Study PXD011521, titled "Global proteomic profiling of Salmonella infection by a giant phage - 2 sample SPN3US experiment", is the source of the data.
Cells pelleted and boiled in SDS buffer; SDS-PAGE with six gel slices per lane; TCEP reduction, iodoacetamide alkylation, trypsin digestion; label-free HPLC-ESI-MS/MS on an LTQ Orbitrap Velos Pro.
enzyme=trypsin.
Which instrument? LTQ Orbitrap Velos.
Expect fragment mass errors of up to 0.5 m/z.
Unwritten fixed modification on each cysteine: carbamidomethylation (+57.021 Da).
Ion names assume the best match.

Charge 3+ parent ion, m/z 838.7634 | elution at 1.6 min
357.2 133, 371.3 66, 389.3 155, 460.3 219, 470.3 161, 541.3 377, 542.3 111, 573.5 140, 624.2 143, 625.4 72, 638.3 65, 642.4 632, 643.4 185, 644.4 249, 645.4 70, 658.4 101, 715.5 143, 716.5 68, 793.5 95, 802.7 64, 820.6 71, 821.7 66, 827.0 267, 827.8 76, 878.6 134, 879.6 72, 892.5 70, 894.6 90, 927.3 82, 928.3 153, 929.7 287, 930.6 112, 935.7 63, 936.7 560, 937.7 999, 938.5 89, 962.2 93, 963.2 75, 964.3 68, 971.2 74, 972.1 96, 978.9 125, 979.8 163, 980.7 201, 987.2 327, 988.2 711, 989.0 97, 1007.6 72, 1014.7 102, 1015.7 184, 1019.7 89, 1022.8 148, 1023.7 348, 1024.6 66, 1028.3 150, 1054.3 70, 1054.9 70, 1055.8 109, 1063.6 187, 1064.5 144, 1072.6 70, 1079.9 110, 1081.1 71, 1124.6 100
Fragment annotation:
  357.2 b3
  371.3 y3-H2O
  389.3 y3
  460.3 y4
  470.3 b4
  541.3 b5
  542.3 b5 isotope
  573.5 y5
  642.4 b6
  643.4 b6 isotope
  644.4 y6
  645.4 y6 isotope
  715.5 y7
  716.5 y7 isotope
  827.0 b16^2
  987.2 y19^2
  1028.3 b20^2
  1063.6 b21^2
  1079.9 y21^2
Candidate peptides:
1) DIQLATPPQ[Deamidated]VGEATTEFAALAELK (likely, 75%)